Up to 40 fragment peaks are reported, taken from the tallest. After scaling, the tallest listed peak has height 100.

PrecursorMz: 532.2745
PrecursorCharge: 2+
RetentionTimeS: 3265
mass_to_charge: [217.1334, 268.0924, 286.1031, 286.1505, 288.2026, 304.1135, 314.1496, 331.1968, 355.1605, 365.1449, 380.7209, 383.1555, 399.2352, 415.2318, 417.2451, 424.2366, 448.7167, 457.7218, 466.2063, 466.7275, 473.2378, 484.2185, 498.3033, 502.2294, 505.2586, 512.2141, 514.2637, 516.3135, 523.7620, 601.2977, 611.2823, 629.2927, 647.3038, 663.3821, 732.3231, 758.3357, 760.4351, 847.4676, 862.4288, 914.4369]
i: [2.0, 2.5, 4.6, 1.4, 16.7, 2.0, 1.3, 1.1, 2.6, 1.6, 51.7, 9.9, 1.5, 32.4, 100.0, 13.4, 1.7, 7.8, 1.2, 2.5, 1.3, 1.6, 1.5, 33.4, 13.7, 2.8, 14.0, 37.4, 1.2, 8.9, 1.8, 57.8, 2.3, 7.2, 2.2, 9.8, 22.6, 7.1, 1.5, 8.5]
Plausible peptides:
#1 ESSPFVERL [secure, 99%]
Calculated mass: 1062.5346 Da
Precursor error: -0.1 ppm
Matched intensity: 81%
From protein: Endoplasmin (HSP90B1, P14625)
Protein positions: 550-558
Protein's organism: Homo sapiens
Neutral mass: 1062.534 Da
Stretches of unproven order: E1-S2
Labelled peaks: 288.2026 is y2, 417.2451 is y3, 516.3135 is y4, 663.3821 is y5, 760.4351 is y6, 380.7209 is y6++, 847.4676 is y7, 424.2366 is y7++, 304.1135 is b3, 647.3038 is b6, 466.7275 is b8++, 399.2352 is y3-H2O, 498.3033 is y4-H2O, 415.2318 is y7-H2O++, 286.1031 is b3-H2O, 383.1555 is b4-H2O, 629.2927 is b6-H2O, 758.3357 is b7-H2O, 914.4369 is b8-H2O, 457.7218 is b8-H2O++, 523.7620 is p-NH3++, 286.1505 is int(ER), 473.2378 is int(PFVE)

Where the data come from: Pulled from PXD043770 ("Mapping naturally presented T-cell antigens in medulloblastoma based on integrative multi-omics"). The sample comes from Homo sapiens. Sample conditions: material: brain tumor tissue; clinical group: medulloblastoma; extract: HLA class I immunoprecipitation (W6/32). No protease was used to prepare these peptides. Mass spectrometer: Orbitrap Fusion Lumos. Fragmentation method: CID.